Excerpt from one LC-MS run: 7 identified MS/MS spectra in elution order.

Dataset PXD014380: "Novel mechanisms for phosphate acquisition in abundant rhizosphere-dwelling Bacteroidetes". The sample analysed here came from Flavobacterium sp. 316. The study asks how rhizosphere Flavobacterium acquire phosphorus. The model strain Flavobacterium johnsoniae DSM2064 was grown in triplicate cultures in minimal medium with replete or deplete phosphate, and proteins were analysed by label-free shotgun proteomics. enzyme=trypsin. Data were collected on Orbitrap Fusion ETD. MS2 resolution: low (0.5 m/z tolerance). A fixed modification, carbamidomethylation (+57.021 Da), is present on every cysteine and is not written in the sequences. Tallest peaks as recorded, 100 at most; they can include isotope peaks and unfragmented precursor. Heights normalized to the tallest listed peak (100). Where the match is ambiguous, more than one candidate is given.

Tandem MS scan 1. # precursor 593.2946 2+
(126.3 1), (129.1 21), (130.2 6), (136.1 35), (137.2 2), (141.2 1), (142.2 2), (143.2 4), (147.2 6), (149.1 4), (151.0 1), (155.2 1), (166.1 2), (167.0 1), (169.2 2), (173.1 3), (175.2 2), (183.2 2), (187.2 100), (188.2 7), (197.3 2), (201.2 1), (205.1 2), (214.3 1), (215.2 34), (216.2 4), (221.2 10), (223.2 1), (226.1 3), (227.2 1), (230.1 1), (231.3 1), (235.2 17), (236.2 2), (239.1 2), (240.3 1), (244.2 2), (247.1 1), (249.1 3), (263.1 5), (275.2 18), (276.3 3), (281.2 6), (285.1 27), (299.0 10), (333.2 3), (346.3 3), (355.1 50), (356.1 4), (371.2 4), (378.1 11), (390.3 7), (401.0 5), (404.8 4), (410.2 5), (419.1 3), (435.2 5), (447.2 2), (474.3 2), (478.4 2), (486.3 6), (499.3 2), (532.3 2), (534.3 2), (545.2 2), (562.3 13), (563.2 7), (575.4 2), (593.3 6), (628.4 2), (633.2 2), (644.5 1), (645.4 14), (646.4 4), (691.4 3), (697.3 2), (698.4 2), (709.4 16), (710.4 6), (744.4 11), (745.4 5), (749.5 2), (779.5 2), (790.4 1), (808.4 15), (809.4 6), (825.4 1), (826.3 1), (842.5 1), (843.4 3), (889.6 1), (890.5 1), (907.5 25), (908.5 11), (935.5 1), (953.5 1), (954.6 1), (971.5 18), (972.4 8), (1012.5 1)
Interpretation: TLYVM(ox)GDDKK [near certain]
Peaks accounted for: y1-H2O = 129.1 | Y immonium = 136.1 | y1 = 147.2 | a2 = 187.2 | b2 = 215.2 | y2 = 275.2 | y6++ = 355.1 | b3 = 378.1 | y3 = 390.3 | y7++ = 404.8 | y8++ = 486.3 | y5 = 562.3 | y6-H2O = 691.4 | y6 = 709.4 | y6 M+1 = 710.4 | y7 = 808.4 | y7 M+1 = 809.4 | y8 = 971.5 | y8 M+1 = 972.4

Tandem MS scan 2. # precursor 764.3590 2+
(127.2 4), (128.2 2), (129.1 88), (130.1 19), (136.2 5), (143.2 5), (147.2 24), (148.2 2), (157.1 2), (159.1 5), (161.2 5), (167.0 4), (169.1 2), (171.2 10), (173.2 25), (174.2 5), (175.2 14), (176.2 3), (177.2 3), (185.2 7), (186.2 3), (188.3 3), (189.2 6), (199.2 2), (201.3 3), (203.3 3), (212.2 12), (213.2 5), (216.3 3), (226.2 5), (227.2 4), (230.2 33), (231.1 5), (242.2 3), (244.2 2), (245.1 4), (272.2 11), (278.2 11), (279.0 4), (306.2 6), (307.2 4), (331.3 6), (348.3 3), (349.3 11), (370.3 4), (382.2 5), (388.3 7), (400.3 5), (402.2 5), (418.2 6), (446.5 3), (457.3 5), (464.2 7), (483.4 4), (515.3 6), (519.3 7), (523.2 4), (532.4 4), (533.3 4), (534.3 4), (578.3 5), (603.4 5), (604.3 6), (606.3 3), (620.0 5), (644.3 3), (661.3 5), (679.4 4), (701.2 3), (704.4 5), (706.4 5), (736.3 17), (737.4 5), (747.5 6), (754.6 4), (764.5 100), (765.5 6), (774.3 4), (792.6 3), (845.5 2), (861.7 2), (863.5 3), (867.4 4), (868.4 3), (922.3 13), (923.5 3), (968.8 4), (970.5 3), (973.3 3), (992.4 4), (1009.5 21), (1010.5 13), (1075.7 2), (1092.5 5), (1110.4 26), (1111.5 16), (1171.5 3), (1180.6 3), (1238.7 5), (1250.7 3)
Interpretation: STTKTSWGTNDAMK [near certain]
Peaks accounted for: y1-H2O = 129.1 | y1 = 147.2 | W immonium = 159.1 | b2-H2O = 171.2 | b2 = 189.2 | b3-H2O = 272.2 | y2 = 278.2 | y3 = 349.3 | b4-H2O = 400.3 | b4 = 418.2 | y4 = 464.2 | b5 = 519.3 | b6 = 606.3 | y6 = 679.4 | y7 = 736.3 | y7 M+1 = 737.4 | b7-H2O = 774.3 | y8 = 922.3 | y9-NH3 = 992.4 | y9 = 1009.5 | y9 M+1 = 1010.5 | y10-H2O = 1092.5 | y10 = 1110.4 | y10 M+1 = 1111.5 | y11 = 1238.7 | b12 = 1250.7

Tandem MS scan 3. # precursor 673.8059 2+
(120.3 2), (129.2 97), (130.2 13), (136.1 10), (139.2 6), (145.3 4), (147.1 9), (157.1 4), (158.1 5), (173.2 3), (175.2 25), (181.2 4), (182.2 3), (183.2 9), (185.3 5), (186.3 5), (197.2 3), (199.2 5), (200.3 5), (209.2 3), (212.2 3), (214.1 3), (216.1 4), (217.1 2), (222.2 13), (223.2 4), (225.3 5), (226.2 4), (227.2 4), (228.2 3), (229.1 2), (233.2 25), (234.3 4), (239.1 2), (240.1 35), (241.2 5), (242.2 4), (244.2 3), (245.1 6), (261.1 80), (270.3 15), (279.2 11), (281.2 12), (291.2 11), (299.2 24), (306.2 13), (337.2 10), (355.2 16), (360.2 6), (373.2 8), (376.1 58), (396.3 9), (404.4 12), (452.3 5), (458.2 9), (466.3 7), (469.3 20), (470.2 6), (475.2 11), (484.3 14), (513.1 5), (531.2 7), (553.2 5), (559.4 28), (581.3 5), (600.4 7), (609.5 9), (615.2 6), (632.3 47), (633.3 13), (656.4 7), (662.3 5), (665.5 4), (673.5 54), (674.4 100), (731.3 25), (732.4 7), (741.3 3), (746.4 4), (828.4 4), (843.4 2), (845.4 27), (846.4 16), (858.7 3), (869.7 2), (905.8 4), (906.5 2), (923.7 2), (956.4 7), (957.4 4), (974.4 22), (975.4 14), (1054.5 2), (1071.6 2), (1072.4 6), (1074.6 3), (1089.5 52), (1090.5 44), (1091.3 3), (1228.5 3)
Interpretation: EKDENVYYMR [near certain]
Peaks accounted for: Y immonium = 136.1 | y1-H2O = 157.1 | y1-NH3 = 158.1 | y1 = 175.2 | b2-H2O = 240.1 | y2 = 306.2 | b3-H2O = 355.2 | b3 = 373.2 | y3-NH3 = 452.3 | y3 = 469.3 | y3 M+1 = 470.2 | b4-H2O = 484.3 | y9++ = 609.5 | y4 = 632.3 | y4 M+1 = 633.3 | y5 = 731.3 | y5 M+1 = 732.4 | y6-NH3 = 828.4 | y6 = 845.4 | y6 M+1 = 846.4 | y7-H2O = 956.4 | y7 = 974.4 | y7 M+1 = 975.4 | y8 = 1089.5 | y8 M+1 = 1090.5

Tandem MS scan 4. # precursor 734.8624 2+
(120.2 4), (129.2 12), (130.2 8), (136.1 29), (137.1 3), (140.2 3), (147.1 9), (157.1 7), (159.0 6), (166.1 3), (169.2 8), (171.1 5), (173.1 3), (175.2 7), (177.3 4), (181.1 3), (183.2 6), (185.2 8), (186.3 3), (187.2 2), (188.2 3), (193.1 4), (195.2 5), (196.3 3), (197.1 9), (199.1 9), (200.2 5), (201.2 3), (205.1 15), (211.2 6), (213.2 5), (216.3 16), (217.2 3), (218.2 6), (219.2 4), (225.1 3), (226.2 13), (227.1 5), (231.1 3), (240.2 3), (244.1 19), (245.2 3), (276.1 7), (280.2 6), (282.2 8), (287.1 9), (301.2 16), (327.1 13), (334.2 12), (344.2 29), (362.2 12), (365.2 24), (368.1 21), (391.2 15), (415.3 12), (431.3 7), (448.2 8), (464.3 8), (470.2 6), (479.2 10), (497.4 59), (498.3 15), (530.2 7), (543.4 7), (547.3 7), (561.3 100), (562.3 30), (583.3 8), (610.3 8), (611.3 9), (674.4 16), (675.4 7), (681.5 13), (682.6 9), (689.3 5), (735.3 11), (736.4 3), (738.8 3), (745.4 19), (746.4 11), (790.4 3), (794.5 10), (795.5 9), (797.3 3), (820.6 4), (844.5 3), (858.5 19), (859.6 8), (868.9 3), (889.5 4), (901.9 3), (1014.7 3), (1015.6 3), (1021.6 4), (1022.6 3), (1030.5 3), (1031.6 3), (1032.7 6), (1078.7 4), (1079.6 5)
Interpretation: NEM(ox)GYIAIPVM(ox)AK [near certain]
Peaks accounted for: y1-H2O = 129.2 | Y immonium = 136.1 | y1 = 147.1 | y2 = 218.2 | b2-H2O = 226.2 | b2 = 244.1 | y3 = 365.2 | b3 = 391.2 | b4 = 448.2 | y4 = 464.3 | y5-H2O = 543.4 | y5 = 561.3 | y5 M+1 = 562.3 | a5 = 583.3 | b5 = 611.3 | y6 = 674.4 | y6 M+1 = 675.4 | y7 = 745.4 | y7 M+1 = 746.4 | y8 = 858.5 | y8 M+1 = 859.6 | y9 = 1021.6 | y10 = 1078.7

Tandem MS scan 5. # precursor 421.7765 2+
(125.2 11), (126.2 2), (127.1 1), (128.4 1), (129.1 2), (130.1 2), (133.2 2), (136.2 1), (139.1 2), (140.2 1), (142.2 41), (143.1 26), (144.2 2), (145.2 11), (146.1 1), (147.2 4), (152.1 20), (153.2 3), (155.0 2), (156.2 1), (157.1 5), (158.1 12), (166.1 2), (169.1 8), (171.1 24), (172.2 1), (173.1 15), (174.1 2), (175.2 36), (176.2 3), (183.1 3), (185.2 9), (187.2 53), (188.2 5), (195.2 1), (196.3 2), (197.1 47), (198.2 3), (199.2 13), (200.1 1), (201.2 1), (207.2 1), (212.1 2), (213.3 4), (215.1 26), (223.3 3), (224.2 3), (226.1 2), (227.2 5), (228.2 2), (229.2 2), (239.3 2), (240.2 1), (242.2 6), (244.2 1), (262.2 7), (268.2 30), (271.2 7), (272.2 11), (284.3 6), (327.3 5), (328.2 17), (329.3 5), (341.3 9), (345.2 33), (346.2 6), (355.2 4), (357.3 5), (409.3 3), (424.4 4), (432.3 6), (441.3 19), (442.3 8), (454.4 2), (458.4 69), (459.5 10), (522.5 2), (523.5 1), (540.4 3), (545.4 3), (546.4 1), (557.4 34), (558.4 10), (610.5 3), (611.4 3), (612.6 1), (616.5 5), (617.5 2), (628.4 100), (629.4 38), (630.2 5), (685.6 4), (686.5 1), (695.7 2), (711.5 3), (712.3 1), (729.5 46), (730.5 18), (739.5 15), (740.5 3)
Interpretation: LTAVLGLR [near certain]
Peaks accounted for: y1-H2O = 157.1 | y1-NH3 = 158.1 | y1 = 175.2 | a2 = 187.2 | b2-H2O = 197.1 | b2 = 215.1 | b3-H2O = 268.2 | y2-NH3 = 271.2 | y3-H2O = 327.3 | y3-NH3 = 328.2 | y3 = 345.2 | a4 = 357.3 | y4-NH3 = 441.3 | y4 = 458.4 | y4 M+1 = 459.5 | y5-NH3 = 540.4 | y5 = 557.4 | y5 M+1 = 558.4 | y6 = 628.4 | y6 M+1 = 629.4 | y7-H2O = 711.5 | y7-H2O M+1 = 712.3 | y7 = 729.5 | y7 M+1 = 730.5

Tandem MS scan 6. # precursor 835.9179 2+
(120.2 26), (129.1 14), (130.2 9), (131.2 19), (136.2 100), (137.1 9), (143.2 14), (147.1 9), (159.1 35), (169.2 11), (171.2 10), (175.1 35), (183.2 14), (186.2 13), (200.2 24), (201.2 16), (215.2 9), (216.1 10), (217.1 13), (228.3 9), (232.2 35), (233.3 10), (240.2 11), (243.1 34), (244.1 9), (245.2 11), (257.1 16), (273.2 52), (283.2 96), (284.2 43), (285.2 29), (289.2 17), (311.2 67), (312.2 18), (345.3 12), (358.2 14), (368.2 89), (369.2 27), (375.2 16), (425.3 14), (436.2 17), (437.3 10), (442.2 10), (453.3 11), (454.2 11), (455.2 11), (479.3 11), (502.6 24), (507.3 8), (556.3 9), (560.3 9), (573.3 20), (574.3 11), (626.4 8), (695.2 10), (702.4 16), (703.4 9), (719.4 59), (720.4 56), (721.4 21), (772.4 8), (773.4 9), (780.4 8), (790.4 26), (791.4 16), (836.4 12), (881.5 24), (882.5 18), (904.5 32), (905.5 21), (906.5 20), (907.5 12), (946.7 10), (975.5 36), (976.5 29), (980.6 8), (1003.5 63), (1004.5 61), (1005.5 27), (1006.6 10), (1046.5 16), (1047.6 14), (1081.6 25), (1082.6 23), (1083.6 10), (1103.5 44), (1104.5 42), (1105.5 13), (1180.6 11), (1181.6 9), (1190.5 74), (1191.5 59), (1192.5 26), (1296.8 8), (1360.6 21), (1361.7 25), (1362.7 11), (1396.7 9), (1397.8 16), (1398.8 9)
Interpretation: YFGLSGSANAPFNLGR [near certain]
Peaks accounted for: F immonium = 120.2 | y1 = 175.1 | y2 = 232.2 | a2 = 283.2 | b2 = 311.2 | y3 = 345.3 | b3 = 368.2 | b3 M+1 = 369.2 | y4-NH3 = 442.2 | a4 = 453.3 | y6 = 703.4 | y10 = 1046.5 | y11 = 1103.5 | y12 = 1190.5 | y12 M+1 = 1191.5 | y14 = 1360.6

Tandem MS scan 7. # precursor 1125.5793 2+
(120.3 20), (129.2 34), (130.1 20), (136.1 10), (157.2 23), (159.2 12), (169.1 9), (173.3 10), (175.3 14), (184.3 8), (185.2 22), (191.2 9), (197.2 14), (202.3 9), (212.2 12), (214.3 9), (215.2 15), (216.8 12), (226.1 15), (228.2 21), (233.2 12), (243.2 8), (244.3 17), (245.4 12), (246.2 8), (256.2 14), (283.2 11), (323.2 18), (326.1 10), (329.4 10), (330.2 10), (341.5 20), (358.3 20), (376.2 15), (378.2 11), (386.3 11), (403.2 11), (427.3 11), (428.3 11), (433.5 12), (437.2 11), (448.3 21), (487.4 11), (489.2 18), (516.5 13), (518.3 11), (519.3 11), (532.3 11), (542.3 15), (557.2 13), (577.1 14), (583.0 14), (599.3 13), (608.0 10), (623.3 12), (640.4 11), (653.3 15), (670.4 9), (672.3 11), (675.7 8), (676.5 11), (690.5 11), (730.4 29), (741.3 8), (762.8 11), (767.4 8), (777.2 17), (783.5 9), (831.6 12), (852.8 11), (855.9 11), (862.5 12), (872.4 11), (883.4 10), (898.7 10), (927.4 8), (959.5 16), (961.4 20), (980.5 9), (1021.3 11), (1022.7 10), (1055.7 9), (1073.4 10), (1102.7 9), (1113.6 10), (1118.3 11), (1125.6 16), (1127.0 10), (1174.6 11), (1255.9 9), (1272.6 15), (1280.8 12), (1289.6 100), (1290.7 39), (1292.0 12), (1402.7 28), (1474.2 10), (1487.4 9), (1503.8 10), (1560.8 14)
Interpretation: AFNDKNSALPISFDQILNSR [near certain]
Peaks accounted for: y3 = 376.2 | b4 = 448.3 | y4 = 489.2 | b6-H2O = 672.3 | y6 = 730.4 | b7 = 777.2 | y17++ = 959.5 | b9 = 961.4 | y10-H2O = 1174.6 | y11 = 1289.6 | y11 M+1 = 1290.7 | y12 = 1402.7 | y14 = 1560.8